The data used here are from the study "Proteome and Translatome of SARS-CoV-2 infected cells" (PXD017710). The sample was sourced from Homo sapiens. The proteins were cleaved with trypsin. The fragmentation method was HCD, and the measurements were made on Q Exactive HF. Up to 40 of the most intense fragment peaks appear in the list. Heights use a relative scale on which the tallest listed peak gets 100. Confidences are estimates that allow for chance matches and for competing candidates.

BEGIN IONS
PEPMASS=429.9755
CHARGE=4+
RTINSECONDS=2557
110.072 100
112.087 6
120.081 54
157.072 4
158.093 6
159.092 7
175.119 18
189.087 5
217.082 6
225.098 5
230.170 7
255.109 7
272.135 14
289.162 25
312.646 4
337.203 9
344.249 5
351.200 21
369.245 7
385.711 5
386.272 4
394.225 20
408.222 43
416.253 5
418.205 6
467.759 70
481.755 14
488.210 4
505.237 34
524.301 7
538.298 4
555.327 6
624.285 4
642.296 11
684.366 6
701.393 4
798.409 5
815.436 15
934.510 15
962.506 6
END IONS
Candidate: (+229.16)-RWENFIHSENR (prob. 99%)
Error: +2.0 ppm
Explained intensity: 77%
Protein: Casein kinase II subunit alpha' (CSNK2A2, P19784)
Protein positions: 281-291
Species: Homo sapiens
Measured neutral mass: 1715.873 Da
Residues whose order the peaks leave open: W2-E3
Ions assigned: y1 175.119, y2 289.162, y3 418.205, y4 505.237, y5 642.296, b1 386.272, b3 701.393, b3^2 351.200, b4 815.436, b4^2 408.222, b5 962.506, b5^2 481.755, b6^2 538.298, y1-17 158.093, y2-17 272.135, y4-17 488.210, y5-18 624.285, y5-18^2 312.646, b2-17 555.327, b3-17 684.366, b4-17 798.409, a5 934.510, internal SE-28 189.087, internal SE 217.082, internal HS 225.098, imm. H 110.072, imm. R-17 112.087, imm. F 120.081, imm. W 159.092, cleaved tag 230.170